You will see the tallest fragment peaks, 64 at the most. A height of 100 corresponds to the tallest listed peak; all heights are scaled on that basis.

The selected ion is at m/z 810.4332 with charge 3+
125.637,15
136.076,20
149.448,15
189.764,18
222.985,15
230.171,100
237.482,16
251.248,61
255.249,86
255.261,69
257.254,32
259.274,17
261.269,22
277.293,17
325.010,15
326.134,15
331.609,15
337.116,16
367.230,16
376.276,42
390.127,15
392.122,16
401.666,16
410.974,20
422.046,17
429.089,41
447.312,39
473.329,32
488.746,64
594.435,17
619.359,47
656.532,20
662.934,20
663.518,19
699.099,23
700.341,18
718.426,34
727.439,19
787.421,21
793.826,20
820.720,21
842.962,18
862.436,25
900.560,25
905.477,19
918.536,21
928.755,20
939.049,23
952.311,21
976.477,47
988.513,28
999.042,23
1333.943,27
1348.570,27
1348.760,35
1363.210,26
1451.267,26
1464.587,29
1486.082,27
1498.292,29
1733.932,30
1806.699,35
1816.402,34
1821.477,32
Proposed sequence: [+229.1629]-HFGSFGNLSTYASIVGN[+0.9840]AK[+229.1629]
ID confidence: 90%
Modified residues: a TMT 6/10/11-plex tag on the N-terminus, deamidation on N17 and a TMT 6/10/11-plex tag on K19 | Molecular formula: C105[13C]8H171N25[15N]2O32 | Calculated mass: 2428.2793 Da | Bonds covered: 8 of 18 | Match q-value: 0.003 | Species: Cyprinodon variegatus | Precursor neutral mass: 2428.278 Da | Residues the ladder does not order: F2-G6, L8-A12, S13-I14, G16-N17
Ion assignments: immonium Y 136.076 | cleaved tag 230.171 | b1 367.230 | y1 376.276 | y2 447.312 | b7^2 488.746 | y4 619.359 | y5 718.426 | b5-18 787.421 | b6 862.436 | y7 918.536 | b7 976.477

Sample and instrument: The specimen is from Cyprinodon variegatus. The sample: run type: fraction series; material: liver; sex: male; TMT mix: 5 ethinyl estradiol 100 ng/L pools and 5 solvent control (DMSO) pools; time: 7 days exposure. The proteins underwent trypsin digestion. The mass spectrometer was LTQ Orbitrap Elite.